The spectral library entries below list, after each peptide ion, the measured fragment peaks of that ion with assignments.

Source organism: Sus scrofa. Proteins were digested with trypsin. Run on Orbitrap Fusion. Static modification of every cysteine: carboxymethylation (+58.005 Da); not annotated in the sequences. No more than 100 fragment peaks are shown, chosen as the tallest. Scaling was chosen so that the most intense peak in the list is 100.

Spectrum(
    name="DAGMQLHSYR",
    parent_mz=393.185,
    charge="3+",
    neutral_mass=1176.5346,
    mz_values=np.array([855.4559,803.4219,786.3978,694.3524,685.3502,675.3629,640.3134,623.2869,600.3386,587.3563,565.3123,562.2777,545.2507,543.7336,533.2622,531.7781,530.7221,526.2784,524.2692,522.2111,514.2656,504.2425,496.2477,492.6922,492.1973,487.7352,483.2560,468.7446,468.2427,467.7343,466.6957,459.7417,457.6886,450.2167,436.6779,434.2036,433.2056,425.2169,415.1944,407.2037,404.2251,390.2258,384.1695,383.6772,381.7141,380.8276,370.6687,363.1610,362.6662,361.6642,361.1972,347.6799,341.1487,340.6519,338.1838,317.1289,316.1069,304.1631,288.2035,286.1521,284.1703,283.1601,281.6411,272.6349,260.1074,251.1517,244.1658,244.0931,241.0817,234.1452,233.0950,226.1193,222.0874,214.1553,197.1287,189.0699,187.1079,187.0715,183.0771,175.1190,173.5073,173.4996,173.4466,161.0747,159.0765,158.0923,157.1335,155.0809,149.0233,147.1128,142.0502,141.0658,136.0758,130.0859,129.1021,129.0660,120.0807,116.0703,113.0708,110.0712]),
    intensity_values=np.array([6,29,13,7,6,56,15,8,12,8,6,71,7,5,5,8,5,5,5,6,7,5,27,7,6,6,5,12,9,7,8,7,6,6,6,5,30,55,19,5,18,8,5,6,6,6,14,9,17,7,4,12,12,20,17,13,5,26,5,8,5,9,24,5,8,5,6,7,6,5,5,16,6,5,7,5,5,19,5,51,16,17,7,17,100,11,14,6,26,12,5,23,14,7,22,6,6,6,38,25]),
    ann=["","y6","y6-NH3","","","y5","","","","","","y4","y4-NH3","","","","","","","","","","y8++","","","y8-NH3++","","","","y7++","","","","","","","","y3","","y3-H2O","","","","","","","","","","","","","","","y2","int. GMQ","","","","","","","y4++","y4-H2O++","int. MQ","int. LH","","b3","","","","","","","","int. GM","","b2","","y1","","","","int. GM-CO","a2","y1-NH3","","","","","","","immonium Y","","","int. AG","","","","immonium H"]
)
Est. probability: 0.99

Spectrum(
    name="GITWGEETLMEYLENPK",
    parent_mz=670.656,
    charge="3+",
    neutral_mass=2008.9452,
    mz_values=np.array([1023.4812,987.4798,969.4550,892.4426,875.4222,874.4062,856.5308,856.3807,763.3987,662.3232,661.8165,656.4104,600.3359,557.3403,487.2520,485.2416,481.0411,444.2545,373.2197,358.2076,272.1601,261.0890,244.1650,226.1550,173.4843,173.4579,159.0917]),
    intensity_values=np.array([5,2,2,8,2,3,2,2,7,4,2,2,5,2,4,1,1,2,1,3,1,2,3,1,100,3,2]),
    ann=["y8","b9","","y7","y7-NH3","","","b8-H2O","y6","","","","y5","","y4","","","","","y3","b3","","y2","y2-H2O","","","immonium W"]
)
Est. probability: 0.99

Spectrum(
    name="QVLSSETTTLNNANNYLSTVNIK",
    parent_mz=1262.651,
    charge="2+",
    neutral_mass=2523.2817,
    mz_values=np.array([1678.8357,1578.8210,1577.8165,1464.7413,1351.7267,1350.6968,1299.6620,1253.6296,1245.6373,1236.6594,1213.4851,1165.6227,1051.5895,929.4646,802.3662,775.4904,774.4666,727.3699,661.3910,574.3585,525.7170,524.8623,496.2688,473.3098,374.2399,366.1424,341.2132,292.0034,274.0937,264.6158,228.1331,208.8564,204.0880,200.1396,198.3468,175.1198,173.7032,173.6618,173.6211,173.6049,173.5623,173.5143,173.5037,173.4923,173.4623,173.4516,173.4027,173.3949,173.3605,173.3457,173.3001,163.5620,162.3408]),
    intensity_values=np.array([5,6,6,14,4,6,9,7,4,8,6,6,4,3,3,5,7,3,12,5,3,3,3,5,11,3,3,3,3,3,6,2,4,4,2,3,3,3,3,3,5,18,21,100,22,17,5,5,3,3,3,2,2]),
    ann=["","y14 iso1","y14","y13","","y12","","precursor-H2O++","","y11","","y10","y9","b9-H2O","","","y7","b7-H2O","y6","y5","","","","y4","y3","","b3","","","","b2","","","a2","","","","","","","","","","","","","","","","","","",""]
)
Est. probability: 0.99